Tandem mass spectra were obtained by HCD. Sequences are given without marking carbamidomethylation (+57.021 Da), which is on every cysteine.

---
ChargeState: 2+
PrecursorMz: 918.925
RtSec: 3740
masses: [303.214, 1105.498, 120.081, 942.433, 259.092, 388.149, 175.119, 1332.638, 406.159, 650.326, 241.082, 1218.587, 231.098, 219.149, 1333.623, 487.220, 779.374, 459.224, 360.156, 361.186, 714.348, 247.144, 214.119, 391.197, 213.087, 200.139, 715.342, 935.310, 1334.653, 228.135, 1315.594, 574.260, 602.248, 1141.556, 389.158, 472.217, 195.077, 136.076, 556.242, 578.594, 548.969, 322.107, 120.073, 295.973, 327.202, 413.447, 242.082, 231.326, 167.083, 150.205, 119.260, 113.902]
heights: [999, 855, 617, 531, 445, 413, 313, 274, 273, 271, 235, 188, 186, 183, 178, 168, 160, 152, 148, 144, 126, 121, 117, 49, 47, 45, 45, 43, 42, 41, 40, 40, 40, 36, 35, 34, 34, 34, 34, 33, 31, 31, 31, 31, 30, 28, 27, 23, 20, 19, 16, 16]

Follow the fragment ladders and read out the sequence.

Precursor: m/z 918.925; charge: 2+; neutral mass: 1835.835 Da.

y series read C-terminus first; origin at water plus a proton (19.018):
y1 175.119: +156.101 = R
y2 303.214: +128.095 = K
y? 650.326: +347.112 = a gap, not read here
y? 779.374: +129.048 = E
y? 942.433: +163.059 = Y
y? 1105.498: +163.065 = Y
y? 1218.587: +113.089 = L/I
y? 1332.638: +114.051 = N
From the final y ion to the whole peptide (MH+): 504.20 = a gap, not read here

b ions: N-terminus first, starting mass one proton (1.007):
b2 259.092: +258.085 = perhaps E + E
b3 406.159: +147.067 = F

From b 406.159, y 1332.638 and the neutral mass: 99.05 = V

These singly charged ions give only part of the sequence: [gap 258.085]FVNLYYE[gap 347.112]KR. L is written for L/I.

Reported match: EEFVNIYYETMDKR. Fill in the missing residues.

EE accounts for the 258.085 gap (calc. 258.085).
TMD accounts for the 347.112 gap (calc. 347.115).
Peptide mass: 1835.840 Da (calculated).

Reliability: near certain, 99%
Fragment ions: 175.119 is y1 | 303.214 is y2 | 650.326 is y5 | 779.374 is y6 | 942.433 is y7 | 1105.498 is y8 | 1218.587 is y9 | 1332.638 is y10 | 259.092 is b2 | 406.159 is b3 | 1315.594 is y10-NH3 | 241.082 is b2-H2O | 388.149 is b3-H2O | 487.220 is b4-H2O | 602.248 is b5-NH3 | 714.348 is b6-H2O | 231.098 is a2 | 200.139 is internal NI-CO | 214.119 is internal VN | 219.149 is internal FV-CO | 228.135 is internal NI | 247.144 is internal FV | 327.202 is internal VNI | 361.186 is internal FVN | 391.197 is internal NIY | 120.081 is immonium F | 136.076 is immonium Y